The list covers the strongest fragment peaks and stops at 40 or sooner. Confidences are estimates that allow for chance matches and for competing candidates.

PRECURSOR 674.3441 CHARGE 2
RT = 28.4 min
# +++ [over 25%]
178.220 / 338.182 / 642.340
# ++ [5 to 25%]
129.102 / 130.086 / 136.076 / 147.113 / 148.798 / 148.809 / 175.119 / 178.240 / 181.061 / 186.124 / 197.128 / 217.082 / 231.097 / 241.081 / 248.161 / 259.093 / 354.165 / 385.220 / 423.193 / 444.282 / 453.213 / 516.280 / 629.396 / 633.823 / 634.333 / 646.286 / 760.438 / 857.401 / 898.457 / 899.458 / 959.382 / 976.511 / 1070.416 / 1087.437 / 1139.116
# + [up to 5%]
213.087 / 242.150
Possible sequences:
#1 EELSEMGKPVTK (99%)
Chemical formula: C57H98N14O21S | Monoisotopic mass: 1346.6752 Da | Mass error: -1.1 ppm | Intensity explained: 29% | Bond coverage: 7 of 11 | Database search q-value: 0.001 | Observed mass: 1346.674 Da | Order not shown by the fragments: S4-E5, G7-K8, P9-V10
Assignments:
444.282 y4
259.093 b2
129.102 y1-H2O
231.097 a2
976.511 y9
760.438 y7
248.161 y2
629.396 y6
241.081 b2-H2O
147.113 y1
354.165 b3-H2O
130.086 y1-NH3

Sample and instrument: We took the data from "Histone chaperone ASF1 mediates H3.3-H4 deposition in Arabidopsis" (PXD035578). Sample source (organism): Arabidopsis thaliana. The study asks whether the Arabidopsis histone chaperone ASF1 works with the HIRA (H3.3) or CAF-1 (H3.1) deposition pathway. Immunoprecipitation-mass spectrometry of tagged ASF1A and ASF1B from inflorescences identified interacting proteins, alongside genetic, chromatin and transcriptomic analyses of asf1 mutants. enzyme=trypsin. The spectra were recorded with HCD fragmentation.